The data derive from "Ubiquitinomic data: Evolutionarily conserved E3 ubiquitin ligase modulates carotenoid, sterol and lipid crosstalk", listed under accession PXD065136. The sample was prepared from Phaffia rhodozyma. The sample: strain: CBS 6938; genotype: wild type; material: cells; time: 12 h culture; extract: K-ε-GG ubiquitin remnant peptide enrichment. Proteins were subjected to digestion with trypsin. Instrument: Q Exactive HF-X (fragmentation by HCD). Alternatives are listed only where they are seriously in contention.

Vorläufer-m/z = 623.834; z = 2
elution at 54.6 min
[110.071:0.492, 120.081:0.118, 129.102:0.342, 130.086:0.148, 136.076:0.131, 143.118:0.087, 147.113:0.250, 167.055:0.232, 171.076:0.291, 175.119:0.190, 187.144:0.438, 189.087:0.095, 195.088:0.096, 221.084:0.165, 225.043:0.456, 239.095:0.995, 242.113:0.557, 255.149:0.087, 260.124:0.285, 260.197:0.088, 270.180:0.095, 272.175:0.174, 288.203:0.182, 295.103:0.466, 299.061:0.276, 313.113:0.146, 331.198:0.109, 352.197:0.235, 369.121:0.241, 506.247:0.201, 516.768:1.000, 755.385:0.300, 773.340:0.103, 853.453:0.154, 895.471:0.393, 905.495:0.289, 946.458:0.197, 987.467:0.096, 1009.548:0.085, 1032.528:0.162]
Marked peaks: 147.113 (y1 +K), 260.197 (y2 +L), 895.471 (y8), 1032.528 (y9 +H), 516.768 (y9++), 352.197 (b3 +TIH), 987.467 (b9), 129.102 (y1-H2O), 130.086 (y1-NH3), 187.144 (a2), 110.071 (H immonium), 136.076 (Y immonium)
Leading candidate: TIHGMVYNALK
Probability correct: 90%
Close rivals: -
Molecular formula: C56H91N15O15S | Theoretical neutral mass: 1245.6540 Da | Explained intensity: 36% | Cleavages seen: 4 of 10 | Precursor neutral mass: 1245.653 Da | Stretches of unproven order: T1-I2, G4-A9